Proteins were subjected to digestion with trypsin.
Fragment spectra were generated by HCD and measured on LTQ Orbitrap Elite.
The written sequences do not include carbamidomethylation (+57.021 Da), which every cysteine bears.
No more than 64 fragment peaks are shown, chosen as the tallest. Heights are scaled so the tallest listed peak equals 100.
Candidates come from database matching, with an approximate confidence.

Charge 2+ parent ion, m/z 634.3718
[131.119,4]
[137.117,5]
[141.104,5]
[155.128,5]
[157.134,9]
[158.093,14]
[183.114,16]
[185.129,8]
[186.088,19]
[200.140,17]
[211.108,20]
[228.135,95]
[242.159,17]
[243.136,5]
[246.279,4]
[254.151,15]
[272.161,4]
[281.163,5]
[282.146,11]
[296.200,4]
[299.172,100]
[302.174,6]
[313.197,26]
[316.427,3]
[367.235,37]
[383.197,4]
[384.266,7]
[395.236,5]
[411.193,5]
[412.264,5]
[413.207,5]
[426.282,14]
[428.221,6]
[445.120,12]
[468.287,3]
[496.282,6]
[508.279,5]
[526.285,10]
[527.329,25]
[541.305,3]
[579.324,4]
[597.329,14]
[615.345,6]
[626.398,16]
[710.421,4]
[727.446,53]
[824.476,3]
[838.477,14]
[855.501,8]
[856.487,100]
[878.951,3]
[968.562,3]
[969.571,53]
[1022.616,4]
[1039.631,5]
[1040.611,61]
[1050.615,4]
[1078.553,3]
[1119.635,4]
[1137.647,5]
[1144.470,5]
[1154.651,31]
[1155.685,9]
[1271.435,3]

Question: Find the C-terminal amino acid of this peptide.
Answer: Lysine, i.e. K.

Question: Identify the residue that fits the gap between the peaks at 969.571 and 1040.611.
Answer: The distance between the peaks is 71.040, which fits the residue mass of alanine (A), 71.037.

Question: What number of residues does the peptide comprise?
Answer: 12 amino acid residues.

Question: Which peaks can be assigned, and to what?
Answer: 155.128 y1 +K[Label:13C(6)15N(2)]; 242.159 y2 +S; 313.197 y3 +A; 426.282 y4 +I; 527.329 y5 +T; 626.398 y6 +V; 727.446 y7 +T; 856.487 y8 +E; 969.571 y9 +L; 1040.611 y10 +A; 1154.651 y11 +N; 228.135 b2 +IN; 299.172 b3 +A; 541.305 b5 +LE; 137.117 y1-H2O; 710.421 y7-NH3; 838.477 y8-H2O; 211.108 b2-NH3; 281.163 b3-H2O; 282.146 b3-NH3; 200.140 a2; 157.134 int. AL-CO; 158.093 int. NA-CO; 185.129 int. AL; 186.088 int. NA; 243.136 int. LE; 254.151 int. IAS-H2O; 272.161 int. IAS; 302.174 int. TVT; 428.221 int. NALE

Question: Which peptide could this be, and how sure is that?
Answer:
1. INALETVTIASK[Label:13C(6)15N(2)], probability 99%

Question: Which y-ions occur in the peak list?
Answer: y1, y2, y3, y4, y5, y6, y7, y8, y9, y10 and y11.

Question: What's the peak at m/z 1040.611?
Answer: Ion: y10. m/z: 1040.611. Corresponds to the last 10 residues (ALETVTIASK), charge 1+.

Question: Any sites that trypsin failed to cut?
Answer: Missed sites: 0.